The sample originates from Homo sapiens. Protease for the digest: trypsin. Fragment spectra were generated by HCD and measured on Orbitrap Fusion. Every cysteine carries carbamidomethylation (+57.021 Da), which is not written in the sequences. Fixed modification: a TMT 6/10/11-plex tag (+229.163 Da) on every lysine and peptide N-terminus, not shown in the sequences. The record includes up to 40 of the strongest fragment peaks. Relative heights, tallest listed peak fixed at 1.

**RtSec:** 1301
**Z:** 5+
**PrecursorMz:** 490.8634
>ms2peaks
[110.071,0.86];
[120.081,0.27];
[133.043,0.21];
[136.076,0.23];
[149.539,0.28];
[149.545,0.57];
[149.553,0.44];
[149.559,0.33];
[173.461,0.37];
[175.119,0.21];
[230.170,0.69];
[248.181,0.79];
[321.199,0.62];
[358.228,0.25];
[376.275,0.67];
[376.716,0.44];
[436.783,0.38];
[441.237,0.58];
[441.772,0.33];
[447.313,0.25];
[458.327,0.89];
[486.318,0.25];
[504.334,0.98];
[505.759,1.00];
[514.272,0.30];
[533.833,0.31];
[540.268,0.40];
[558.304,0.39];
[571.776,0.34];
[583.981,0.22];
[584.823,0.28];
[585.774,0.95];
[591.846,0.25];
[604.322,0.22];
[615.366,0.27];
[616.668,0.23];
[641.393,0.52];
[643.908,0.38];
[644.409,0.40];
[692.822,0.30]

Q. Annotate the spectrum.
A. 376.275 (y1) | 447.313 (y2) | 504.334 (y3) | 641.393 (y4) | 321.199 (y4++) | 441.772 (y6++) | 533.833 (y8++) | 358.228 (b2) | 615.366 (b5) | 376.716 (b6++) | 441.237 (b7++) | 505.759 (b8++) | 585.774 (b9++) | 692.822 (b11++) | 110.071 (H immonium) | 133.043 (C(cam) immonium) | 230.170 (intact tag)

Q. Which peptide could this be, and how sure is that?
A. GAVTGHEECVDALLQHGAK (confident, 99%)

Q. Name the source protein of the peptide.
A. Serine/threonine-protein phosphatase 6 regulatory ankyrin repeat subunit A (ANKRD28, O15084), residues 693 to 711.

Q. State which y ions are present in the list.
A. y1, y2, y3, y4, y6 and y8.

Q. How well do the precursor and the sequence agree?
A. Calculation gives m/z 490.8631, hence an error of +0.7 ppm.